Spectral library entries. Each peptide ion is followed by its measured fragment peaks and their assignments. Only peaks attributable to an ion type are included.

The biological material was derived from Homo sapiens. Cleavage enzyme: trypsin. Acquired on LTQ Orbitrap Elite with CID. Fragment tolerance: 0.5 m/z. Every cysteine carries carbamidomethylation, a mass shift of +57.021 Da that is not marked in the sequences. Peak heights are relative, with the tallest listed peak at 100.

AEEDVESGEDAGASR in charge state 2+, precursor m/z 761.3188
MZ 390.23 INT 31 (y4)
MZ 445.32 INT 16 (b4)
MZ 461.36 INT 35 (y5)
MZ 516.32 INT 15 (a5)
MZ 526.22 INT 15 (b5-H2O)
MZ 544.22 INT 48 (b5)
MZ 545.21 INT 11 (b5 13C)
MZ 576.31 INT 30 (y6)
MZ 577.38 INT 10 (y6 13C)
MZ 655.28 INT 14 (b6-H2O)
MZ 673.28 INT 48 (b6)
MZ 674.41 INT 13 (b6 13C)
MZ 687.37 INT 10 (y7-H2O)
MZ 705.41 INT 18 (y7)
MZ 726.12 INT 19 (y14^2+)
MZ 849.44 INT 100 (y9)
MZ 850.49 INT 29 (y9 13C)
MZ 946.45 INT 13 (b9)
MZ 978.51 INT 83 (y10)
MZ 979.46 INT 42 (y10 13C)
Certainty: high, 99%